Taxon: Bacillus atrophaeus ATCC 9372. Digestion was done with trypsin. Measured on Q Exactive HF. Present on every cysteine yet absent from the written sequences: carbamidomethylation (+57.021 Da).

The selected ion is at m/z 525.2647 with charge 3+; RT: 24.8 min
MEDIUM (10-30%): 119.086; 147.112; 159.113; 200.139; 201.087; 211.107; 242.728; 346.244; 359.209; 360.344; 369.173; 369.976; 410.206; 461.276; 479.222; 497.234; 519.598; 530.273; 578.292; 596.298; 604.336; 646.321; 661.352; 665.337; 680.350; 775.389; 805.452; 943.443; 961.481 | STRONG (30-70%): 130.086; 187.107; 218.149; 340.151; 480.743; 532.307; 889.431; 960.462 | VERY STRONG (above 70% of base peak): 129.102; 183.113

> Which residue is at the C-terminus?
That is lysine (K).

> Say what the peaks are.
y1-H2O = 129.10 | int(SV) = 187.11 | y9 = 960.46 | y5 = 532.31 | y8 = 889.43 | b3-NH3 = 340.15 | y9²⁺ = 480.74 | y1-NH3 = 130.09 | y2 = 218.15 | y7 = 775.39 | b2-NH3 = 211.11 | int(SV-CO) = 159.11 | y6 = 661.35 | a2 = 200.14 | b5-H2O = 497.23 | y9-NH3 = 943.44 | y3 = 346.24 | b6-H2O = 596.30 | y1 = 147.11 | b4-H2O = 410.21 | y4 = 461.28 | y10²⁺ = 530.27 | prec-NH3³⁺ = 519.60 | int(EA) = 201.09

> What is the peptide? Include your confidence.
QVEASVANNEADKAK
Confidence: near certain
Competing matches: none

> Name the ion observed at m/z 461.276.
What appears at m/z 461.276 is y4, namely the last 4 residues (DKAK), charge 1+.